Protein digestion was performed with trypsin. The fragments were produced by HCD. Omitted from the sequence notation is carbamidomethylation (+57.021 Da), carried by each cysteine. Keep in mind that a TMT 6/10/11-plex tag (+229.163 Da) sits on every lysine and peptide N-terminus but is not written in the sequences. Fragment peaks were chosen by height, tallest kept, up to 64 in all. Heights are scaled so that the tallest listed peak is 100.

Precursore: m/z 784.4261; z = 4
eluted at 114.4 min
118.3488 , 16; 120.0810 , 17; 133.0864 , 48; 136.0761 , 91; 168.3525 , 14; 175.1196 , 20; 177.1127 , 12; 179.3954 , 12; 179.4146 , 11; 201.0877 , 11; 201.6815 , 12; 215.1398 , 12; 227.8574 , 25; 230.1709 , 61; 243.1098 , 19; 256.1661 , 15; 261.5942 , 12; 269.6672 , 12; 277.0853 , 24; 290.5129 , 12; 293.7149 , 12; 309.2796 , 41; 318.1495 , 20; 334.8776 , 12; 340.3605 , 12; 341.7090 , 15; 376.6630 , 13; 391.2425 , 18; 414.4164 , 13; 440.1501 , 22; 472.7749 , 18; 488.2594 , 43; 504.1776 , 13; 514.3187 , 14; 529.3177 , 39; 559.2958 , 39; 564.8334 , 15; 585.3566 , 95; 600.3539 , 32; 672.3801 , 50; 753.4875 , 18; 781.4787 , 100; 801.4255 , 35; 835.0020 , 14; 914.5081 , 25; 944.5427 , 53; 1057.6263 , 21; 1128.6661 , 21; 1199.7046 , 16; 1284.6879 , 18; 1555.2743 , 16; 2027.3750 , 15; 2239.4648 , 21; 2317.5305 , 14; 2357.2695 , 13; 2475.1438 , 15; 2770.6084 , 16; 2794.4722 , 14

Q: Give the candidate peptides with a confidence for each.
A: VGAGAPVYLAAVM(+15.99)EYLAAEVLELAGNAAR
P(correct): 99%

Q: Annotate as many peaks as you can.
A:
- 175.1196: y1
- 488.2594: y5
- 559.2958: y6
- 672.3801: y7
- 801.4255: y8
- 914.5081: y9
- 1284.6879: y13
- 514.3187: b4
- 585.3566: b5
- 781.4787: b7
- 944.5427: b8
- 1057.6263: b9
- 1128.6661: b10
- 1199.7046: b11
- 753.4875: a7
- 201.0877: internal AE
- 243.1098: internal AGN
- 256.1661: internal LAA
- 277.0853: internal M(+15.99)E
- 318.1495: internal AVM(+15.99)
- 440.1501: internal M(+15.99)EY
- 136.0761: immonium Y
- 230.1709: whole tag